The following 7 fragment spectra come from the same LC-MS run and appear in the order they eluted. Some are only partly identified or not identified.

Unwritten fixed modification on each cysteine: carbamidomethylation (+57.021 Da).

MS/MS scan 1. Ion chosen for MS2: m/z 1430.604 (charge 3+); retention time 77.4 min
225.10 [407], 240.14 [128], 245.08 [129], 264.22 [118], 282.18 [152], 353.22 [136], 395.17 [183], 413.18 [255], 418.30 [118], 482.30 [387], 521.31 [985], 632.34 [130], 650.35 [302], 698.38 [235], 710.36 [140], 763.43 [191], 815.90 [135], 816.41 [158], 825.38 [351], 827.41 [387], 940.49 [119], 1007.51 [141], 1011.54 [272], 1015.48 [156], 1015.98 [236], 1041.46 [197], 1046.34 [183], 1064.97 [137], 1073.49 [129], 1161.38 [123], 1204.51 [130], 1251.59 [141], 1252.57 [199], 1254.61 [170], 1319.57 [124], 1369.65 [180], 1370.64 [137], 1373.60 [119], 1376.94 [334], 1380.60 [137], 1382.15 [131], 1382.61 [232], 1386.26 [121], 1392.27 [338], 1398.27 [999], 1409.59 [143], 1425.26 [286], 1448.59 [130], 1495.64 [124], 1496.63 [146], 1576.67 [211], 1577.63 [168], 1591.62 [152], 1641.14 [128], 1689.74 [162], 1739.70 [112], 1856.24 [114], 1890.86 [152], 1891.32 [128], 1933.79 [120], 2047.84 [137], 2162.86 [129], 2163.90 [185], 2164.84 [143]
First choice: HSTSPSLDSEYNEELNEDDSQS[+79.9663]DEK[+4.0251]DQDAIETDAM[+15.9949]IK[+4.0251] (50%); HSTSPSLDSEYNEELNEDDS[+79.9663]QSDEK[+4.0251]DQDAIETDAM[+15.9949]IK[+4.0251] (45%)
The peaks do not settle the modification site.
Labelled peaks (best match): 264.22 -> y(2) | 482.30 -> y(4) | 698.38 -> y(6) | 827.41 -> y(7) | 940.49 -> y(8) | 1011.54 -> y(9) | 1254.61 -> y(11) | 1369.65 -> y(12) | 815.90 -> y(14)(2+) | 225.10 -> b(2) | 413.18 -> b(4) | 710.36 -> b(7) | 825.38 -> b(8) | 1041.46 -> b(10) | 1204.51 -> b(11) | 1576.67 -> b(14) | 1689.74 -> b(15) | 2047.84 -> b(18) | 2162.86 -> b(19) | 418.30 -> y(4)-CH4SO | 1015.48 -> y(18)-H3PO4(2+) | 395.17 -> b(4)-H2O | 816.41 -> y(14)(2+) isotope | 1015.98 -> y(18)-H3PO4(2+) isotope

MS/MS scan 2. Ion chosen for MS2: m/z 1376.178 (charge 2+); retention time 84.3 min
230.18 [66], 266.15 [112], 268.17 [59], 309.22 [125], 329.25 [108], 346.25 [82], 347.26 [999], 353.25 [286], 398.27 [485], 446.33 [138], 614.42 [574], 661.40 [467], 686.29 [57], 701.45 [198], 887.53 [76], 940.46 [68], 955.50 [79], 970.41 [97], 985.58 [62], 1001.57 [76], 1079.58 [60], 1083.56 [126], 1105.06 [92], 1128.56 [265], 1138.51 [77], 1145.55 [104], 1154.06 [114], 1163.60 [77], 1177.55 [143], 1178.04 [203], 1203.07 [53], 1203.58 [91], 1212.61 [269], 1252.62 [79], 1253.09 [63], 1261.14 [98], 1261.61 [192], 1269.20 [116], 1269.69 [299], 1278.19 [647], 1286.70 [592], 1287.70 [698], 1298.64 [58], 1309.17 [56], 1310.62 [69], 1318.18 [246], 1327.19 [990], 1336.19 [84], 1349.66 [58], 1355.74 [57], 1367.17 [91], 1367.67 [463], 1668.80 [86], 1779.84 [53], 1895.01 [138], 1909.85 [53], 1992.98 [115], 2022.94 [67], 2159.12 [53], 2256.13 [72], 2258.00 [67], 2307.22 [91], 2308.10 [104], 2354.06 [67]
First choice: K[+4.0251]PPAPPS[+79.9663]PVQSQS[+79.9663]PSTNWSPAVPVK[+4.0251] (98%)
Labelled peaks: 347.26 -> y(3) | 446.33 -> y(4) | 614.42 -> y(6) | 701.45 -> y(7) | 887.53 -> y(8) | 1001.57 -> y(9) | 1286.70 -> y(12) | 1668.80 -> y(15) | 1992.98 -> y(18) | 2354.06 -> y(21) | 1177.55 -> y(21)(2+) | 230.18 -> b(2) | 398.27 -> b(4) | 955.50 -> b(9) | 1083.56 -> b(10) | 1298.64 -> b(12) | 329.25 -> y(3)-H2O | 1269.69 -> y(12)-NH3 | 1355.74 -> y(13)-H3PO4 | 1779.84 -> y(16)-NH3 | 1895.01 -> y(18)-H3PO4 | 2256.13 -> y(21)-H3PO4 | 1128.56 -> y(21)-H3PO4(2+) | 1212.61 -> y(23)-H3PO4(2+) | 1253.09 -> y(23)-NH3(2+) | 1261.14 -> y(24)-H3PO4(2+) | 309.22 -> b(3)-H2O | 661.40 -> b(7)-H3PO4 | 985.58 -> b(10)-H3PO4 | 1154.06 -> b(22)-H3PO4(2+) | 1327.19 -> p-H3PO4(2+) | 1367.17 -> p-H2O(2+) | 1367.67 -> p-NH3(2+) | 266.15 -> int PPA | 268.17 -> int PAV | 686.29 -> int PPS[+79.9663]PVQ | 1287.70 -> y(12) isotope

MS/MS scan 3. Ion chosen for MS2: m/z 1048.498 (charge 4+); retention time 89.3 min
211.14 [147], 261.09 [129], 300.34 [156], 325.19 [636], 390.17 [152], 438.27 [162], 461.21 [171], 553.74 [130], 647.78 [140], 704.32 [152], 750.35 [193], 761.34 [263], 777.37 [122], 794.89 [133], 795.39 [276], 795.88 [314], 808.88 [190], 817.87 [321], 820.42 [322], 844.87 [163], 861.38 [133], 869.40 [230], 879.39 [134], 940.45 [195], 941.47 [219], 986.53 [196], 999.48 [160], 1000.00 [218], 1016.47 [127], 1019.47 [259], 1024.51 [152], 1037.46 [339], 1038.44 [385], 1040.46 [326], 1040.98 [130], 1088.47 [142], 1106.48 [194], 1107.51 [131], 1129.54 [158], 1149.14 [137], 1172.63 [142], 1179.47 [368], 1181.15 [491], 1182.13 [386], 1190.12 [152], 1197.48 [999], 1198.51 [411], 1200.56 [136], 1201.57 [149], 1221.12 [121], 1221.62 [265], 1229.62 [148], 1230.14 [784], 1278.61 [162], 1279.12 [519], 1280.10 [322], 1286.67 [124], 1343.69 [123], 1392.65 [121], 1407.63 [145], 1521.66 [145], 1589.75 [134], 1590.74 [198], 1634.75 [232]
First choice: EGPTDHLESACPLNLPLQNNHTAADM[+15.9949]YLS[+79.9663]PVR[+6.0201]S[+79.9663]PK[+4.0251]K[+4.0251] (50%); EGPTDHLESACPLNLPLQNNHT[+79.9663]AADM[+15.9949]YLSPVR[+6.0201]S[+79.9663]PK[+4.0251]K[+4.0251] (15%); EGPTDHLESACPLNLPLQNNHT[+79.9663]AADM[+15.9949]YLS[+79.9663]PVR[+6.0201]SPK[+4.0251]K[+4.0251] (10%); EGPTDHLESACPLNLPLQNNHTAADM[+15.9949]Y[+79.9663]LSPVR[+6.0201]S[+79.9663]PK[+4.0251]K[+4.0251] (5%)
The peaks do not settle the modification site.
Labelled peaks (best match): 1279.12 -> y(21)(2+) | 1392.65 -> y(23)(2+) | 750.35 -> b(7) | 879.39 -> b(8) | 1037.46 -> b(10) | 1197.48 -> b(11) | 647.78 -> b(12)(2+) | 1407.63 -> b(13) | 704.32 -> b(13)(2+) | 1521.66 -> b(14) | 761.34 -> b(14)(2+) | 1634.75 -> b(15) | 817.87 -> b(15)(2+) | 1040.46 -> b(28)(3+) | 1230.14 -> y(21)-H3PO4(2+) | 1286.67 -> y(22)-H3PO4(2+) | 1343.69 -> y(23)-H3PO4(2+) | 861.38 -> b(8)-H2O | 1179.47 -> b(11)-H2O | 808.88 -> b(15)-H2O(2+) | 325.19 -> int PLN | 438.27 -> int PLNL

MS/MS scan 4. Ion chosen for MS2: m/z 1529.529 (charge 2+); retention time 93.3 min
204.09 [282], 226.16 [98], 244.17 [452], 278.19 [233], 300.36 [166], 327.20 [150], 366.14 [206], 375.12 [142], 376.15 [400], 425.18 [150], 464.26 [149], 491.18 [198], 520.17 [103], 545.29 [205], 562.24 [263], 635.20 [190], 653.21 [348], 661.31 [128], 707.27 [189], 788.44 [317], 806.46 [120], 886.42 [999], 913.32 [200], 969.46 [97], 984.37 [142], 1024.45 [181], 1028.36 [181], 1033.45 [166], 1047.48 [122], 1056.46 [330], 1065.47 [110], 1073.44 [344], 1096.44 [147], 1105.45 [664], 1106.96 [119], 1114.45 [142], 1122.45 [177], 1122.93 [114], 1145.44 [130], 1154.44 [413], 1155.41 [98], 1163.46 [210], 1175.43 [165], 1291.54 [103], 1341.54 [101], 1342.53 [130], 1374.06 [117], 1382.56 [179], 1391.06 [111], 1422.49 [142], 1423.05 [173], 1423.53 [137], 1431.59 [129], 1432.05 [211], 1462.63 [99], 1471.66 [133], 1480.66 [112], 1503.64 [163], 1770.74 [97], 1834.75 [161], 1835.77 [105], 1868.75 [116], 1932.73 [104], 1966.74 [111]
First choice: DGDSYDPYDFS[+79.9663]DT[+79.9663]EEEM[+15.9949]PQVHT[+79.9663]PK (95%)
Labelled peaks: 244.17 -> y(2) | 425.18 -> y(3) | 562.24 -> y(4) | 661.31 -> y(5) | 886.42 -> y(7) | 1033.45 -> y(8) | 1291.54 -> y(10) | 375.12 -> b(4) | 653.21 -> b(6) | 913.32 -> b(8) | 1028.36 -> b(9) | 1175.43 -> b(10) | 226.16 -> y(2)-H2O | 327.20 -> y(3)-H3PO4 | 464.26 -> y(4)-H3PO4 | 788.44 -> y(7)-H3PO4 | 969.46 -> y(8)-CH4SO | 1932.73 -> y(15)-H3PO4 | 1154.44 -> y(18)-H3PO4(2+) | 520.17 -> b(5)-H2O | 635.20 -> b(6)-H2O | 376.15 -> int YDP | 491.18 -> int DPYD

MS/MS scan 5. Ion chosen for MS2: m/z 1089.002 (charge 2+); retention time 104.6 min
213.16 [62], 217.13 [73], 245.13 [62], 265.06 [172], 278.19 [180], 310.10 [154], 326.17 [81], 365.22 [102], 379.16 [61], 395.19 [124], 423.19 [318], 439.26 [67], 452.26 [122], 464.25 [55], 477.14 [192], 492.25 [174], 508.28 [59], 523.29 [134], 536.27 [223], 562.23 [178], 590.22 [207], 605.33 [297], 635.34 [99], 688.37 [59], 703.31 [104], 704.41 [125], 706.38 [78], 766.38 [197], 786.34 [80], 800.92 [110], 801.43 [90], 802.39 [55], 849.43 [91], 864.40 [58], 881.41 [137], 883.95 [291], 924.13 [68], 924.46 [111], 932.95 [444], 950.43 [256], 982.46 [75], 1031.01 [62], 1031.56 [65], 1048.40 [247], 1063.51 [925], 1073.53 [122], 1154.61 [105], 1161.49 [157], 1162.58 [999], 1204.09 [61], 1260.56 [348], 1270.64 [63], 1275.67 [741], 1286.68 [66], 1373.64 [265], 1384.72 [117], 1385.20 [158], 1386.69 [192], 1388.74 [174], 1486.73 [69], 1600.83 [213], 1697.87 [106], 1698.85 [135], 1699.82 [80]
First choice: LTPS[+79.9663]PDIIVLS[+79.9663]DNEASSPR[+6.0201] (95%)
Labelled peaks: 278.19 -> y(2) | 365.22 -> y(3) | 452.26 -> y(4) | 523.29 -> y(5) | 766.38 -> y(7) | 881.41 -> y(8) | 1048.40 -> y(9) | 1161.49 -> y(10) | 1260.56 -> y(11) | 1373.64 -> y(12) | 1486.73 -> y(13) | 950.43 -> y(9)-H3PO4 | 1063.51 -> y(10)-H3PO4 | 1162.58 -> y(11)-H3PO4 | 1275.67 -> y(12)-H3PO4 | 1600.83 -> y(15)-H3PO4 | 800.92 -> y(15)-H3PO4(2+) | 932.95 -> y(17)-H3PO4(2+) | 706.38 -> b(7)-H3PO4 | 786.34 -> b(7)-H2O | 213.16 -> int IV | 265.06 -> int PS[+79.9663] | 326.17 -> int PDI | 439.26 -> int PDII | 477.14 -> int PS[+79.9663]PD | 590.22 -> int PS[+79.9663]PDI | 703.31 -> int PS[+79.9663]PDII

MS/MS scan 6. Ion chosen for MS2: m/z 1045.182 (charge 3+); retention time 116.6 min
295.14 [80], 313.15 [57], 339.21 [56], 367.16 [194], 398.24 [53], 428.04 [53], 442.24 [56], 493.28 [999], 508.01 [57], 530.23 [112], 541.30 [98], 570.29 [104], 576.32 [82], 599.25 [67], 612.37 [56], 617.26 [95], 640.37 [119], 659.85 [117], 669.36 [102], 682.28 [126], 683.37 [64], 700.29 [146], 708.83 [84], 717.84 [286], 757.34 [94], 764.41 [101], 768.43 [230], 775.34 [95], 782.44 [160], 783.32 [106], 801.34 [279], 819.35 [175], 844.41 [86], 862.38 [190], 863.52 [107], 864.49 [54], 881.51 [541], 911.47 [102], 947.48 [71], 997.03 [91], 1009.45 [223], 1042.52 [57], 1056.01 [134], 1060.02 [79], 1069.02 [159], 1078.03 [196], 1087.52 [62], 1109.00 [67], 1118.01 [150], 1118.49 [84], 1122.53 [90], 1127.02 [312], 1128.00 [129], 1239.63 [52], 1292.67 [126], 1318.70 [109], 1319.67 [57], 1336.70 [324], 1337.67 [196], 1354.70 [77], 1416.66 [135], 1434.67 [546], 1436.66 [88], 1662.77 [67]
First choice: VVLGDGVQLPPGDYSTTPGGTLFSTT[+79.9663]PGGTR[+6.0201] (80%); VVLGDGVQLPPGDYSTTPGGTLFST[+79.9663]TPGGTR[+6.0201] (5%)
The peaks do not settle the modification site.
Labelled peaks (best match): 339.21 -> y(3) | 493.28 -> y(5) | 862.38 -> y(8) | 1009.45 -> y(9) | 1122.53 -> y(10) | 1434.67 -> y(14) | 717.84 -> y(14)(2+) | 1127.02 -> y(22)(2+) | 541.30 -> b(6) | 640.37 -> b(7) | 768.43 -> b(8) | 881.51 -> b(9) | 576.32 -> y(6)-H3PO4 | 764.41 -> y(8)-H3PO4 | 911.47 -> y(9)-H3PO4 | 1239.63 -> y(13)-H3PO4 | 1336.70 -> y(14)-H3PO4 | 1416.66 -> y(14)-H2O | 708.83 -> y(14)-H2O(2+) | 1078.03 -> y(22)-H3PO4(2+) | 1118.01 -> y(22)-H2O(2+) | 612.37 -> a(7) | 313.15 -> int TPGG | 367.16 -> int PPGD | 398.24 -> int GVQL | 530.23 -> int PPGDY | 617.26 -> int PPGDYS

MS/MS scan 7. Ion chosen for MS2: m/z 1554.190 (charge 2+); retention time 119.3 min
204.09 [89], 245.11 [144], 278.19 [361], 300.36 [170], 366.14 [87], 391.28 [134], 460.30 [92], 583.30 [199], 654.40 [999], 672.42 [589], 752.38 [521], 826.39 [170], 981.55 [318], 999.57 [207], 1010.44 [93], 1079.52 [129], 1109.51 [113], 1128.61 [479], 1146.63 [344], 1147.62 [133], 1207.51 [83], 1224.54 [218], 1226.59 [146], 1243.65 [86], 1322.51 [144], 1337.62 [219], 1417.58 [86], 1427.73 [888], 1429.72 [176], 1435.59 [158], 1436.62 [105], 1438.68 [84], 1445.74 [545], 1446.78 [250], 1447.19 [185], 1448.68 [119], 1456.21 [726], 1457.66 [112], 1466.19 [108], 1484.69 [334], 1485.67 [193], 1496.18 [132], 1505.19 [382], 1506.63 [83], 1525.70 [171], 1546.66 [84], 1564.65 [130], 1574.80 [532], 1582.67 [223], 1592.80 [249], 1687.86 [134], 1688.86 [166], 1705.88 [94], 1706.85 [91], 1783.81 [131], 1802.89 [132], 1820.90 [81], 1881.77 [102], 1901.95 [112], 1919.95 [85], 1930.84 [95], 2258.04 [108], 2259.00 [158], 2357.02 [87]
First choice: K[+4.0251]TSFDQDS[+79.9663]DVDIFPSDFPTEPPS[+79.9663]LPR[+6.0201] (99%)
Labelled peaks: 278.19 -> y(2) | 391.28 -> y(3) | 752.38 -> y(6) | 1079.52 -> y(9) | 1226.59 -> y(10) | 1525.70 -> y(13) | 583.30 -> b(5) | 826.39 -> b(7) | 1322.51 -> b(11) | 1435.59 -> b(12) | 1582.67 -> b(13) | 1881.77 -> b(16) | 460.30 -> y(4)-H3PO4 | 654.40 -> y(6)-H3PO4 | 981.55 -> y(9)-H3PO4 | 1128.61 -> y(10)-H3PO4 | 1427.73 -> y(13)-H3PO4 | 1574.80 -> y(14)-H3PO4 | 1802.89 -> y(16)-H3PO4 | 1010.44 -> b(9)-H3PO4 | 1109.51 -> b(10)-H3PO4 | 1224.54 -> b(11)-H3PO4 | 1337.62 -> b(12)-H3PO4 | 1417.58 -> b(12)-H2O | 1484.69 -> b(13)-H3PO4 | 1564.65 -> b(13)-H2O | 1783.81 -> b(16)-H3PO4 | 1505.19 -> p-H3PO4(2+)

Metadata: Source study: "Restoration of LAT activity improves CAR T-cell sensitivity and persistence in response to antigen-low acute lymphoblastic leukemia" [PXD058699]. The sample was obtained from Homo sapiens. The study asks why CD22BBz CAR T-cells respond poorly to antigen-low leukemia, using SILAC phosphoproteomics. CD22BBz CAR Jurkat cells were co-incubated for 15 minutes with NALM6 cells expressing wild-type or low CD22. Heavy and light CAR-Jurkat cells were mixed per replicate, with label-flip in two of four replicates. Experimental condition: strain: Jurkat (CD22BBz CAR clone) co-incubated with NALM6; material: cells; time: 15 min co-incubation; extract: phosphopeptides (TiO2 and Fe-NTA enrichment); fraction: high pH fraction 11. enzyme=trypsin. MS2 spectra: HCD, acquired on Q Exactive HF-X.